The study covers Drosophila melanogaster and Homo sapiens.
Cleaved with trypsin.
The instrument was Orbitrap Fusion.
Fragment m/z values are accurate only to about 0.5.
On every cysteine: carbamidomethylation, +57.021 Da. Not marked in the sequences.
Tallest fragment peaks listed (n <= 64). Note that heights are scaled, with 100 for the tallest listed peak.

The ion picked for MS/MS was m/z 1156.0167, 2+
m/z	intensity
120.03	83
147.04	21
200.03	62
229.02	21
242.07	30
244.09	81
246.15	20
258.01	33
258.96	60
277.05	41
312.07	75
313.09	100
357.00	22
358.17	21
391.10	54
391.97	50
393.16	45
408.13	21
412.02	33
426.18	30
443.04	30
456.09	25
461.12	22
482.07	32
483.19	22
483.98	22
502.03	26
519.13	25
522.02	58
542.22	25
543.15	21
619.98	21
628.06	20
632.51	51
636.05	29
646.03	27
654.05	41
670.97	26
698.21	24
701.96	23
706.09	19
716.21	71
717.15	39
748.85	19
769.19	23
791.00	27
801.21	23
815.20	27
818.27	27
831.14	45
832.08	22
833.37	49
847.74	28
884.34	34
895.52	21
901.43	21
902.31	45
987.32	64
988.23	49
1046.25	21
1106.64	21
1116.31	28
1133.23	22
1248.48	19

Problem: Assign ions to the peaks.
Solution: 147.04 [y1]; 244.09 [y2]; 391.10 [y3]; 519.13 [y4]; 632.51 [y5]; 818.27 [y7]; 1248.48 [y11]; 895.52 [y16++]; 277.05 [b2]; 408.13 [b3]; 522.02 [b4]; 833.37 [b7]; 258.96 [b2-H2O]; 815.20 [b7-H2O]; 1046.25 [b9-NH3]; 120.03 [imm. F]

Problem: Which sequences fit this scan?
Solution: [+42.0106]-SFMNPVDMVDEDAADLQFPK
Confidence: very high
Close rivals: none close